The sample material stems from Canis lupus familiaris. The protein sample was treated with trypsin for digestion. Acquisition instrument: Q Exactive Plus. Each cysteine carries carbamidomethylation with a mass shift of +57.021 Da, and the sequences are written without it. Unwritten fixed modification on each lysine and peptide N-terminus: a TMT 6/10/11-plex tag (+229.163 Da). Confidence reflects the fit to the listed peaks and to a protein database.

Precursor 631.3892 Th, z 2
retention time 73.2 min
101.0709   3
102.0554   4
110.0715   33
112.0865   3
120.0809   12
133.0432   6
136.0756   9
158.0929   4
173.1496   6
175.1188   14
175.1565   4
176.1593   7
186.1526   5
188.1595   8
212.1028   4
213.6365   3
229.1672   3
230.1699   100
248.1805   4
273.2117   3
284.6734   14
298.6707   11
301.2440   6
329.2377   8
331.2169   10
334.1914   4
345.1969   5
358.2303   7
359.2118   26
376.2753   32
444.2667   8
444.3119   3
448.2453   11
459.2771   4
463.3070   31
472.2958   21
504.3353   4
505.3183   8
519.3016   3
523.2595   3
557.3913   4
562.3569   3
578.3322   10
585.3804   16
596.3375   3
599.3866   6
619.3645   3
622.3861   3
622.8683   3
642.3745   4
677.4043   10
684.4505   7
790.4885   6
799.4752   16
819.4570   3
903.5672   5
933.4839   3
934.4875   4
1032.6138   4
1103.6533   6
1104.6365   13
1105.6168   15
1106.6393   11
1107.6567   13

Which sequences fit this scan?
1) ELIVDSK [almost certain]

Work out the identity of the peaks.
102.0554 [E immonium]; 230.1699 [whole tag]; 331.2169 [a1]; 359.2118 [b1]; 376.2753 [y1]; 463.3070 [y2]; 472.2958 [b2]; 557.3913 [a3]; 578.3322 [y3]; 585.3804 [b3]; 622.3861 [prec-H2O^2]; 677.4043 [y4]; 684.4505 [b4]; 790.4885 [y5]; 799.4752 [b5]; 903.5672 [y6]

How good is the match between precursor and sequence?
The error is -4.5 ppm relative to the theoretical m/z of 631.3920.

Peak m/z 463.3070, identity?
At m/z 463.3070 the ion is y2, which denotes the last 2 residues (SK), charge 1+.